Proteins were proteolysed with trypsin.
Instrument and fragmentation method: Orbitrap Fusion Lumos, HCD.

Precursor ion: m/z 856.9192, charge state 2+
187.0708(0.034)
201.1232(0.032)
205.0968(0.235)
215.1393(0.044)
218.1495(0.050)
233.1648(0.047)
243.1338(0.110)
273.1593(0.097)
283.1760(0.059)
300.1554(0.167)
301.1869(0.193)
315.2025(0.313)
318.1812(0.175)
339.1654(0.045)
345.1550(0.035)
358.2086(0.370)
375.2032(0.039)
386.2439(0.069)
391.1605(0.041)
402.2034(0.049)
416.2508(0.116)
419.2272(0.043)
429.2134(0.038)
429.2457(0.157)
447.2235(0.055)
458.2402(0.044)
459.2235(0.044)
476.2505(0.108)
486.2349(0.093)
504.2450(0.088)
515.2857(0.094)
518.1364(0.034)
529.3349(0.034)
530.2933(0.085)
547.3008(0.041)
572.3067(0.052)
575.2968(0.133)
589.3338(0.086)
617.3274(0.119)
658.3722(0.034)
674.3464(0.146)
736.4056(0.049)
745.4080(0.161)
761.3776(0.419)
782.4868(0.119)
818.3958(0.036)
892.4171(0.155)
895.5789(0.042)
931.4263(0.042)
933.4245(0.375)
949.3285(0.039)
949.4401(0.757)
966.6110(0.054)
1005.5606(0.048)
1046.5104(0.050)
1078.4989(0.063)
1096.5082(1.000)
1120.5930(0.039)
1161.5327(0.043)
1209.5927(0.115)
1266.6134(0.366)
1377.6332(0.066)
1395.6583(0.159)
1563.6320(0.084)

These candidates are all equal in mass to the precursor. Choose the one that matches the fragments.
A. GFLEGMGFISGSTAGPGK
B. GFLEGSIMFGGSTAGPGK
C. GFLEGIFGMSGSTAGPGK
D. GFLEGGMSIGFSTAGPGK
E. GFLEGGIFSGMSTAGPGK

Best fit: C
Tally of matched b and y ions: 15 for A, 14 for B, 17 for C, 15 for D and 15 for E.

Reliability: 0.99
Fragment ions: int(EG) = 187.0708; b2 = 205.0968; int(LE-CO) = 215.1393; int(LE) = 243.1338; y3-H2O = 283.1760; int(LEG) = 300.1554; y3 = 301.1869; b3 = 318.1812; y4 = 358.2086; int(GIFG) = 375.2032; a4 = 419.2272; b4-H2O = 429.2134; y5 = 429.2457; b4 = 447.2235; a5 = 476.2505; b5-H2O = 486.2349; b5 = 504.2450; y6 = 530.2933; a6 = 589.3338; b6 = 617.3274; y8 = 674.3464; y9 = 761.3776; y10 = 892.4171; y11-H2O = 931.4263; y11 = 949.4401; b11-H2O = 1078.4989; b11 = 1096.5082; y13 = 1209.5927; y14 = 1266.6134; y15 = 1395.6583